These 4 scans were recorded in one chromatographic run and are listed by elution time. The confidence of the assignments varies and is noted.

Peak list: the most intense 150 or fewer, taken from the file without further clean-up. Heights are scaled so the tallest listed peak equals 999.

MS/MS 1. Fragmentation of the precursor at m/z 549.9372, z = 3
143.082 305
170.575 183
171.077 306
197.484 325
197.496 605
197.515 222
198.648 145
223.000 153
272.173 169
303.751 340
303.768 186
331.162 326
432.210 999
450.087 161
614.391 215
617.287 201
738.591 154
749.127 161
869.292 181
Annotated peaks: -
Proposed sequence: no confident match
Neutral mass: 1646.790 Da

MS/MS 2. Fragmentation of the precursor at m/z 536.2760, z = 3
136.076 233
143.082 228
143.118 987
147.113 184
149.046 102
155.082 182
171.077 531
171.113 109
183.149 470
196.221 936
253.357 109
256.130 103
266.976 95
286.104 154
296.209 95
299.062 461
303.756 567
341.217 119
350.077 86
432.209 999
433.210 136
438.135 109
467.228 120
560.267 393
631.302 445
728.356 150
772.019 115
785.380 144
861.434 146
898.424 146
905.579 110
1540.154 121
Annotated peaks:
mz,ion
147.113,y1
432.209,y4
560.267,y6
631.302,y7
728.356,y8
785.380,y9
898.424,y10
171.113,b2
143.118,a2
143.082,internal-GP(ox)-CO
155.082,internal-GP
171.077,internal-GP(ox)
256.130,internal-TGP
286.104,internal-P(ox)GD
467.228,internal-P(ox)GPAGA
433.210,y4 iso1
Proposed sequence: GLTGPIGP(ox)P(ox)GPAGAP(ox)GDK
Confidence: less likely, 20%
Other possibilities: GLTGP(ox)IGPP(ox)GPAGAP(ox)GDK - less likely, 20%
Neutral mass: 1605.806 Da

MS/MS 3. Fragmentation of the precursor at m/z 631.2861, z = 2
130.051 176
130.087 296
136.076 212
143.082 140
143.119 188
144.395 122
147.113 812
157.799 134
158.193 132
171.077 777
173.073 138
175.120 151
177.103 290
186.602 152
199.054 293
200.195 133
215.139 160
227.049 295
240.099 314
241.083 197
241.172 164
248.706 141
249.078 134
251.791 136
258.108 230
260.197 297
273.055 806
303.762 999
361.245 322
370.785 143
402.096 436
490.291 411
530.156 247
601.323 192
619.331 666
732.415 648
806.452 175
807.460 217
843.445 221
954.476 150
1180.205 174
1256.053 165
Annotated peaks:
mz,ion
147.113,y1
260.197,y2
361.245,y3
490.291,y4
619.331,y5
732.415,y6
273.055,b2
402.096,b3
530.156,b4
130.087,y1-NH3
601.323,y5-H2O
843.445,y7-NH3
215.139,internal-TI
240.099,internal-EQ-H2O
258.108,internal-EQ
Proposed sequence: C(pyrocam)EEQLEETIK
Confidence: more likely than not, 75%
Neutral mass: 1260.558 Da

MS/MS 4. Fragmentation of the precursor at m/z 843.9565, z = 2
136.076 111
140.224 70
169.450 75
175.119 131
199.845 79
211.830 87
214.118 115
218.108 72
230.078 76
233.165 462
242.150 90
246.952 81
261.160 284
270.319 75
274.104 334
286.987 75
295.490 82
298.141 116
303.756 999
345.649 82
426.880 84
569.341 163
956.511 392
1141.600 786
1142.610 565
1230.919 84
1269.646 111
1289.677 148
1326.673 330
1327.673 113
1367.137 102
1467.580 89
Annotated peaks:
mz,ion
175.119,y1
569.341,y5
1141.600,y10
1326.673,y13
261.160,b2
233.165,a2
214.118,internal-VGG
298.141,internal-PAE
1142.610,y10 iso1
1327.673,y13 iso1
Proposed sequence: LFVGGAPAEFQPSPLR at M+1
Confidence: highly likely, 90%
Molecular formula: C79H120N20O21
Source protein: Laminin subunit alpha-2 (LAMA2, A0A9L0S8T8)
Protein positions: 2748-2763
Neutral mass: 1685.898 Da (M+1 peak)
Order not shown by the fragments: L1-F2, G4-A6, P7-Q11, P12-L15

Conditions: Sample species: Equus caballus. Experimental condition: material: dental pulp of cheek tooth; extract: guanidine hydrochloride extract. Protease: trypsin. Data were collected on Q Exactive HF.